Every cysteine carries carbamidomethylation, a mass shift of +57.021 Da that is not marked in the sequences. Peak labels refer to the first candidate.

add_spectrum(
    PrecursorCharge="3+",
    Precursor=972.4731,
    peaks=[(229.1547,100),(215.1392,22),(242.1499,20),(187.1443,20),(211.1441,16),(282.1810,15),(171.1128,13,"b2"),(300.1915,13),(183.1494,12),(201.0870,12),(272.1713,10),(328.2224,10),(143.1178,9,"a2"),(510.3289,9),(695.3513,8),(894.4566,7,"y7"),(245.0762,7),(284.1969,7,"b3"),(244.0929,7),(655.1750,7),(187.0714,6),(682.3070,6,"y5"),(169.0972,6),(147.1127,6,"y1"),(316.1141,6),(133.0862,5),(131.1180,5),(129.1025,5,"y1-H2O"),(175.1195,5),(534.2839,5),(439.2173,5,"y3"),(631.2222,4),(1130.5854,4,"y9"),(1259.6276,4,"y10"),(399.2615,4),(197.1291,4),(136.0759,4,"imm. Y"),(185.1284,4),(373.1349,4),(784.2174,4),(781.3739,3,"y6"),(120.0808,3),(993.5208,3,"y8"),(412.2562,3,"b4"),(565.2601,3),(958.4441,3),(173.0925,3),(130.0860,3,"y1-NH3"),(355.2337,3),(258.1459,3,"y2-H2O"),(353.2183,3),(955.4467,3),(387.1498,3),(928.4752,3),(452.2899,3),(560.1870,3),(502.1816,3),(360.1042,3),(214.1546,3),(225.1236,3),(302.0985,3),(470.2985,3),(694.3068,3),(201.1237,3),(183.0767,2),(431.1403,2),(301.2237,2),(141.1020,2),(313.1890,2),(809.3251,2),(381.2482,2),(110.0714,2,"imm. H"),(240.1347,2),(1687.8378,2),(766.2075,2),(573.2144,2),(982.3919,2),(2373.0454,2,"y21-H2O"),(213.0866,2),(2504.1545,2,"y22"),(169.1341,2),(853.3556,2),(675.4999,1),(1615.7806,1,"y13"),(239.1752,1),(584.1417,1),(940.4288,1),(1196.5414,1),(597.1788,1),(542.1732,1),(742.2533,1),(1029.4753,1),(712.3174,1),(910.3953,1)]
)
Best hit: AVLQLSGADENMANEIEHVLVNEYEK (very likely)
Modifications: none
Monoisotopic mass: 2914.4019 Da
Error: -1.5 ppm
Measured neutral mass: 2914.397 Da
Cleavage: one end was not made by the enzyme
Order not shown by the fragments: A1-V2, L5-A13, N14-I16, N22-E23, Y24-E25

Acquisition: The study covers Spodoptera frugiperda and Trichoplusia ni. Sample conditions: strain: Sf21; material: cells; extract: tryptic peptides, high pH reversed-phase prefractionated; method: MaxQuant Andromeda peak list, HCD FTMS. Enzyme used for proteolysis: trypsin. The peak lists were processed by MaxQuant, which moves fragments of known charge to their 1+ m/z.